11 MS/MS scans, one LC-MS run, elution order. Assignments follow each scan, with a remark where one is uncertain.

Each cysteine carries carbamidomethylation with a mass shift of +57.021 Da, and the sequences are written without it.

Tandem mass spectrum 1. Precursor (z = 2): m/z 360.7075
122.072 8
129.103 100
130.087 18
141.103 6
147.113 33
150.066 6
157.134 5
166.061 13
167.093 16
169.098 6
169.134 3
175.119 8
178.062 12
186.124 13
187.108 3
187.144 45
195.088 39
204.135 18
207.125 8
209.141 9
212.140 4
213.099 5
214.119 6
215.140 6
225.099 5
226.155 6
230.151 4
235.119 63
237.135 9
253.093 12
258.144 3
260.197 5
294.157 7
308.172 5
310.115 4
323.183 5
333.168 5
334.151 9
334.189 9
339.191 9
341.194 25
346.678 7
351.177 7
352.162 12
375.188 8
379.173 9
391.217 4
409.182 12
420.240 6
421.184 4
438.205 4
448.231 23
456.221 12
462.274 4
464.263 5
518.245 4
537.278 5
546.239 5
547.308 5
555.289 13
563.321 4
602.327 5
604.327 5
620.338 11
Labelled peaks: a2+ = 129.103, y1+ = 175.119, a3+ = 230.151, b3+ = 258.144, y4+ = 462.274, y5+ = 563.321, y6-H2O+ = 602.327, y6+ = 620.338
Top candidate: VGTSSLR as its M+1 isotope
Chance of being right: 0.55

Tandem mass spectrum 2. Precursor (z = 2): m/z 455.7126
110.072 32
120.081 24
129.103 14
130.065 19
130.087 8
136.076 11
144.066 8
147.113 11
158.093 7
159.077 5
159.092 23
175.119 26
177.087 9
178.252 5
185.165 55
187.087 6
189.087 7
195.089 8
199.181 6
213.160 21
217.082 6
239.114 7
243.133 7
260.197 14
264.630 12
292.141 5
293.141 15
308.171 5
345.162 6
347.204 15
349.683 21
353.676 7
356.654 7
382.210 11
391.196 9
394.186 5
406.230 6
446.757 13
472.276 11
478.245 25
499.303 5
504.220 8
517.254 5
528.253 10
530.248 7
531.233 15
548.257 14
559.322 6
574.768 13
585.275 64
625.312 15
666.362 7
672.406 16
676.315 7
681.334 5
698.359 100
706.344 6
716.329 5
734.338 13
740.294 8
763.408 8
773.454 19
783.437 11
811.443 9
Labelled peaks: H immonium = 110.072, a2+ = 158.093, y2-H2O+ = 159.077, W immonium = 159.092, y2+ = 177.087, b5++ = 239.114, y3-H2O+ = 345.162, b8-H2O++ = 394.186, b6-H2O+ = 530.248, b6-NH3+ = 531.233, b6+ = 548.257, a7+ = 706.344, b7-H2O+ = 716.329, b7+ = 734.338
Top candidate: QGHGPAWAS
Chance of being right: 0.55

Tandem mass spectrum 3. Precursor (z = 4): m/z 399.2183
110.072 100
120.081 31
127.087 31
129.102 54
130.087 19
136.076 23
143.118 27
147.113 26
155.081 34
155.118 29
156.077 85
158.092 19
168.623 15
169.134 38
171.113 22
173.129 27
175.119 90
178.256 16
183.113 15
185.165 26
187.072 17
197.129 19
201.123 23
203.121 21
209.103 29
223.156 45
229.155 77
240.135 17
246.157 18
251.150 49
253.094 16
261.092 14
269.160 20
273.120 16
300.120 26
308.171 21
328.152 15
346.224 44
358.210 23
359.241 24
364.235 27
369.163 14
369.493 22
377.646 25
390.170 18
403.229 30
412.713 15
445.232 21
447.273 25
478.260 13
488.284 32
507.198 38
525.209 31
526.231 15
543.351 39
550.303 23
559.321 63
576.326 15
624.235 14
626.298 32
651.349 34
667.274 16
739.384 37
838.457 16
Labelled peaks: H immonium = 110.072, y1+ = 156.077, a2+ = 223.156, b2+ = 251.150, y2+ = 269.160, int(HAV) = 308.171, b3-H2O+ = 346.224, b3+ = 364.235, y7-H2O++ = 412.713, int(HHAV) = 445.232, b4-H2O+ = 447.273, y8++ = 478.260, y5+ = 576.326
Top candidate: HIITSSIEHHAVLH
Chance of being right: 0.85

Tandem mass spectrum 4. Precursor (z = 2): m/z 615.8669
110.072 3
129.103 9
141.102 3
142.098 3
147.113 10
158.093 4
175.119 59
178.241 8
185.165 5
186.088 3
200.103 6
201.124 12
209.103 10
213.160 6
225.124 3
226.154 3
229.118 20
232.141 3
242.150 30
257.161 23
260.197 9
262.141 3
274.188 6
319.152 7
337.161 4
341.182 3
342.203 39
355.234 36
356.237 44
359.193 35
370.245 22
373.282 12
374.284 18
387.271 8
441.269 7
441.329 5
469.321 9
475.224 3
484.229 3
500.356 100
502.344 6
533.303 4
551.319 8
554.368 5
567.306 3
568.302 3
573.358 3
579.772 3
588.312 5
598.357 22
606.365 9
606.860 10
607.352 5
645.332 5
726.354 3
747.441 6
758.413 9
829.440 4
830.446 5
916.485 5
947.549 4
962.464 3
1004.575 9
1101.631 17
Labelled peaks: y1-NH3+ = 158.093, y1+ = 175.119, b2+ = 226.154, y2-NH3+ = 257.161, y2+ = 274.188, int(GSLT) = 359.193, y5+ = 533.303, y11++ = 551.319, b6-NH3+ = 567.306, precursor-H2O++ = 606.365, precursor-NH3++ = 606.860, y7+ = 747.441, y9+ = 947.549, y10+ = 1004.575, y11+ = 1101.631
Top candidate: KPGSLTITSAVR as its M+1 isotope
Chance of being right: 0.99

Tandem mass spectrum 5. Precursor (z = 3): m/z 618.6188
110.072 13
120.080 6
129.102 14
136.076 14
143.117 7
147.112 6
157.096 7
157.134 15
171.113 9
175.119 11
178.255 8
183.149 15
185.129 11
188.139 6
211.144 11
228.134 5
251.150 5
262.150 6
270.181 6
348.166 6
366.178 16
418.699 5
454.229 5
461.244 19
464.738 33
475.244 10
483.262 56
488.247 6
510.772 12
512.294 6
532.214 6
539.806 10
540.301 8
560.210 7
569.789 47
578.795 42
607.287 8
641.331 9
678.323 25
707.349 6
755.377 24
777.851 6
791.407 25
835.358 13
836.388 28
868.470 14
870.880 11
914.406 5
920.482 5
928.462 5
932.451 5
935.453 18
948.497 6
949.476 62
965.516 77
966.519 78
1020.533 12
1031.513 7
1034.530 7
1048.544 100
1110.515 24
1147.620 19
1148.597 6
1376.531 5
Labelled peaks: H immonium = 110.072, F immonium = 120.080, y1-H2O+ = 129.102, Y immonium = 136.076, y1+ = 147.112, a2+ = 157.134, b2+ = 185.129, y5-H2O+ = 607.287, y14++ = 777.851, y15++ = 835.358, y16++ = 870.880, y8+ = 914.406, y10+ = 1110.515
Top candidate: LADGSYHPVDSSEMAFK
Chance of being right: 0.85

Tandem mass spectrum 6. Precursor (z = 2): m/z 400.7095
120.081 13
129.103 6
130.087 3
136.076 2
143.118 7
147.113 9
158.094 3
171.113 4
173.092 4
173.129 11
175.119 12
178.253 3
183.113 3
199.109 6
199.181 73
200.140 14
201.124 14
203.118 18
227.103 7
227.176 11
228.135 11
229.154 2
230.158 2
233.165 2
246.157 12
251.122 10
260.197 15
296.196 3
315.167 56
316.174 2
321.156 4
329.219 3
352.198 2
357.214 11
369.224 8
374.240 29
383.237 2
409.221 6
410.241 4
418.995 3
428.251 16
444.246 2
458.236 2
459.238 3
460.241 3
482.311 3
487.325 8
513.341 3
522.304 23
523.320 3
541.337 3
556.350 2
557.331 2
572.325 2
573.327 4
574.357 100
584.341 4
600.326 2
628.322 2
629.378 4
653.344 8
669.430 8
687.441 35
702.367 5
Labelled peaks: none
Top candidate: unassigned

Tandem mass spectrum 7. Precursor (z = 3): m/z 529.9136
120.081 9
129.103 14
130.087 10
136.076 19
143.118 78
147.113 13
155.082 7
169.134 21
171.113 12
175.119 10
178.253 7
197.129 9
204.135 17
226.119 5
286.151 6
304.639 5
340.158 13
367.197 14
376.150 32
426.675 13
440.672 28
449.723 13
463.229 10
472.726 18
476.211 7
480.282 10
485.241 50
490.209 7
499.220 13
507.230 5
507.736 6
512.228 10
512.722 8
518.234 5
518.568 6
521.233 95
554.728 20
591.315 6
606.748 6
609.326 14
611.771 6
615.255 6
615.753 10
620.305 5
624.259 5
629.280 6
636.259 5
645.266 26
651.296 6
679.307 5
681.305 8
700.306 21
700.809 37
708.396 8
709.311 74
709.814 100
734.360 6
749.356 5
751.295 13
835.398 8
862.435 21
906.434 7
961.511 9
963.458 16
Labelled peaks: none
Top candidate: no reliable match

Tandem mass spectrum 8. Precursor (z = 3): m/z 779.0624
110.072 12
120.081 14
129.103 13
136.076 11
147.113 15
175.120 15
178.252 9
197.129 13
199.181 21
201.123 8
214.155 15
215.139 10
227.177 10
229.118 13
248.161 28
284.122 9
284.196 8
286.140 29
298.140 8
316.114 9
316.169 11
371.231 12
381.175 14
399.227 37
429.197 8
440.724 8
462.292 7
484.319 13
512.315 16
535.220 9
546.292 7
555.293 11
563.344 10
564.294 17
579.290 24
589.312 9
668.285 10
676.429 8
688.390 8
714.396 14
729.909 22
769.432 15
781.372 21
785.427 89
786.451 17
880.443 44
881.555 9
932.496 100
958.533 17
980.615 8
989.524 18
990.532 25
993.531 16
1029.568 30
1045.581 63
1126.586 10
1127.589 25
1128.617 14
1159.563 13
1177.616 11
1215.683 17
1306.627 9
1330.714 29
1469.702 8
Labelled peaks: H immonium = 110.072, F immonium = 120.081, Y immonium = 136.076, y1+ = 175.120, a2+ = 214.155, y5+ = 579.290, b9+ = 1029.568, y11+ = 1159.563, y12+ = 1306.627, y13+ = 1469.702
Top candidate: QLPAETIIYFGDTAHVPYGSR
Chance of being right: 0.55

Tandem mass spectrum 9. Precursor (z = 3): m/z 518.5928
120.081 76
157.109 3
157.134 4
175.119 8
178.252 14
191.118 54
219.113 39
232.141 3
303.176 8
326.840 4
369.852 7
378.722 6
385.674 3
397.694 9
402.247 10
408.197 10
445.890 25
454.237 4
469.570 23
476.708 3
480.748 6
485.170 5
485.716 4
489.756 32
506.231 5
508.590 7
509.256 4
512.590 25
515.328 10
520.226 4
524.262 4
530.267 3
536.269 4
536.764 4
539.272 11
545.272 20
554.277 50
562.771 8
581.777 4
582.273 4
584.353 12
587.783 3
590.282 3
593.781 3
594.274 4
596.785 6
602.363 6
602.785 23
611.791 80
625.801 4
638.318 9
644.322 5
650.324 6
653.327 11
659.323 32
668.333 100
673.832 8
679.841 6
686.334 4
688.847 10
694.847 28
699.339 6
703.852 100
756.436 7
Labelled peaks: none
Top candidate: unidentified

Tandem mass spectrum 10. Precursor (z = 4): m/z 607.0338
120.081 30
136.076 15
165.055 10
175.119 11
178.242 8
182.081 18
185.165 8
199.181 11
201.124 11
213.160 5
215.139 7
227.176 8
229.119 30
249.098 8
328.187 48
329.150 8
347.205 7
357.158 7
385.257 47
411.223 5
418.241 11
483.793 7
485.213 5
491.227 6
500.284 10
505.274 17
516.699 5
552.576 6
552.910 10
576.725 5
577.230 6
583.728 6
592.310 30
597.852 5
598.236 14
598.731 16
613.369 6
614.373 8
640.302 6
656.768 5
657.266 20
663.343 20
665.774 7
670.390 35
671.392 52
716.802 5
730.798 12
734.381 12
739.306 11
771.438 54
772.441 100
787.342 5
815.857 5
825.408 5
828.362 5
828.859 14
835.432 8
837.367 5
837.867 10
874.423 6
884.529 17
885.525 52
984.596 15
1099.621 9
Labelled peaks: F immonium = 120.081, y1+ = 175.119, b2-NH3+ = 249.098, y3+ = 347.205, y4+ = 418.241, b4-NH3+ = 491.227, y5+ = 505.274, b11-NH3++ = 583.728, y6+ = 592.310, b12-H2O++ = 656.768, b12-NH3++ = 657.266, y7+ = 663.343, b12++ = 665.774, b13-NH3++ = 730.798, y8+ = 734.381, b13++ = 739.306, b14-NH3++ = 787.342, y9+ = 835.432, b15-H2O++ = 837.367, b15-NH3++ = 837.867
Top candidate: QHLEPGDAPEAFFLTAASSATAR with a calcium ion in place of two protons (+37.947 Da) (unlocalised)
Chance of being right: 0.40

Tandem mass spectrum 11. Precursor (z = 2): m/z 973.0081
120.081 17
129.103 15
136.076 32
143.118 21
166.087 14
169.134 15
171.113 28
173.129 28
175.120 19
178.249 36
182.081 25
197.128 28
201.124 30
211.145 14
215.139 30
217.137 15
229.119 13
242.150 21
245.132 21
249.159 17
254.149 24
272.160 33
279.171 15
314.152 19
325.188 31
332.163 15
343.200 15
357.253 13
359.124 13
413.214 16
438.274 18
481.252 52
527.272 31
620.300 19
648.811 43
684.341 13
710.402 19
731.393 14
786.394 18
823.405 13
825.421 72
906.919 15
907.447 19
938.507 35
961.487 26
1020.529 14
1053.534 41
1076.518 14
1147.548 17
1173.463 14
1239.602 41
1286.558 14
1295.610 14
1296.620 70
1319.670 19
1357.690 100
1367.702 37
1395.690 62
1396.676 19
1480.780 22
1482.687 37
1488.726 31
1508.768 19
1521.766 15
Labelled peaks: a2+ = 143.118, b2+ = 171.113, y1+ = 175.120, b3+ = 242.150, b4-H2O+ = 325.188, b4+ = 343.200, b5-H2O+ = 438.274, y9++ = 481.252, y7+ = 731.393, y9+ = 961.487, y10+ = 1076.518, y11+ = 1147.548, y13+ = 1357.690, y14+ = 1488.726
Top candidate: VAATIMPLADMVSQIGGNR as its M+1 isotope
Chance of being right: 0.99

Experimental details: The sample is from Moorella thermoacetica ATCC 39073. The sample: strain: ATCC 39073. Digestion: trypsin. Instrument: Orbitrap Fusion Lumos, HCD.